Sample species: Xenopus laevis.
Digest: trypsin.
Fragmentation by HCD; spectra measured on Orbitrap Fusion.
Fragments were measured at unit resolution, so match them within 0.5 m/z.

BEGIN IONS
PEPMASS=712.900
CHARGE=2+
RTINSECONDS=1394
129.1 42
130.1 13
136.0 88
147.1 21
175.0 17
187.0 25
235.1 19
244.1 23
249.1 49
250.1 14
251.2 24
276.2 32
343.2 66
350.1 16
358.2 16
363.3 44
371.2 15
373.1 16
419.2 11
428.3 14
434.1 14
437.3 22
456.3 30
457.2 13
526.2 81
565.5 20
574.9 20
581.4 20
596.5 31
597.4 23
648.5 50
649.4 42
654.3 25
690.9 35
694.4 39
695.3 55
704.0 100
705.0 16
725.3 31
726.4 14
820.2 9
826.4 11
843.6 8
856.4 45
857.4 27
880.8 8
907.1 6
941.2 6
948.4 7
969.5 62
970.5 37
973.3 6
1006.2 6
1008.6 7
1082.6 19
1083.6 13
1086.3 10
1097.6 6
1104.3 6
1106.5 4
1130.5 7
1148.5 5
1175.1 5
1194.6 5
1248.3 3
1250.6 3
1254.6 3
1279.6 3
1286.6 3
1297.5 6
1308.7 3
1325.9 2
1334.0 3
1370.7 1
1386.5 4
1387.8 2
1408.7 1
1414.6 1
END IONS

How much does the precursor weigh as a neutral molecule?
Take the m/z, subtract 1.00728, multiply what remains by 2, and you get 1423.785 Da.

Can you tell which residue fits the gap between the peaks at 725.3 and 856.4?
The difference is 131.1, which corresponds to methionine (M), residue mass 131.0.

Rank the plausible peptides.
1) VDQIIMAKPAGGPK (high)

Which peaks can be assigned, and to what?
704.0: precursor-H2O++; 526.2: y(6); 343.2: b(3); 969.5: y(10); 856.4: y(9); 363.3: y(8)++; 129.1: y(1)-H2O; 970.5: y(10) iso1; 725.3: y(8); 456.3: b(4); 857.4: y(9) iso1; 654.3: y(7); 187.0: a(2); 244.1: y(2); 147.1: y(1); 1082.6: y(11); 358.2: y(4); 726.4: y(8) iso1; 428.3: a(4); 1083.6: y(11) iso1; 1106.5: b(11)-H2O; 1250.6: a(13); 1308.7: y(13)-NH3